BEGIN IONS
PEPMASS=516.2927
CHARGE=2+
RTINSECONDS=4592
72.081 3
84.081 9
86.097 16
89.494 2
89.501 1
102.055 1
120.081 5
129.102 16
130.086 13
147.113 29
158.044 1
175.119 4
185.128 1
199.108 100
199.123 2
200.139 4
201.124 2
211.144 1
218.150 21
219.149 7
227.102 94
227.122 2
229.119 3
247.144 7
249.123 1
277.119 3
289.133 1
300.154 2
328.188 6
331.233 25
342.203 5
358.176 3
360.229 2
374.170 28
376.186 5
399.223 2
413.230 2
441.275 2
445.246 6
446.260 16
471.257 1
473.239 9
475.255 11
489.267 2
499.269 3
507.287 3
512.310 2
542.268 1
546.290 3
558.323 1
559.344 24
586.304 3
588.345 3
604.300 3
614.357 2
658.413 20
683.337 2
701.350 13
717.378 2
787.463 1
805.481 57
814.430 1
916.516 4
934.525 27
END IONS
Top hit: PEFVLDLAK (99%)
Mods: none
Elemental formula: C49H78N10O14
Precursor mass error: +0.9 ppm
Explained intensity: 93%
Cleavages seen: 8 of 8
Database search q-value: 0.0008
From protein: Uncharacterized protein (PSYICH_LOCUS6820, A0A9P0GC37)
Protein positions: 118-126
Measured neutral mass: 1030.571 Da
Residues whose order the peaks leave open: none
Interpreted peaks:
ion	m/z
immonium V	72.081
immonium K-NH3	84.081
immonium L/I	86.097
immonium E	102.055
immonium F	120.081
y1-H2O	129.102
y1-NH3	130.086
y1	147.113
int. LA	185.128
a2	199.108
y2-H2O	200.139
y2-NH3	201.124
y2	218.150
int. FV-CO	219.149
b2	227.102
int. LD	229.119
int. FV	247.144
int. EF-CO	249.123
int. EF	277.119
int. DLA	300.154
int. VLD	328.188
y3	331.233
int. LDL	342.203
int. EFV-H2O	358.176
int. FVL	360.229
b3	374.170
int. EFV	376.186
a4	445.246
y4	446.260
b4	473.239
int. FVLD	475.255
int. EFVL	489.267
prec-H2O 2+	507.287
y5	559.344
y6	658.413
b6-H2O	683.337
b6	701.350
y7-H2O	787.463
y7	805.481
b7	814.430
y8-H2O	916.516
y8	934.525

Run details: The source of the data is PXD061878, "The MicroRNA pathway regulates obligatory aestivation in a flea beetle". Source species: Psylliodes chrysocephalus. Experimental condition: material: whole body, adult females (pool of 4). Enzyme: trypsin. Recorded with HCD fragmentation (instrument: Q Exactive).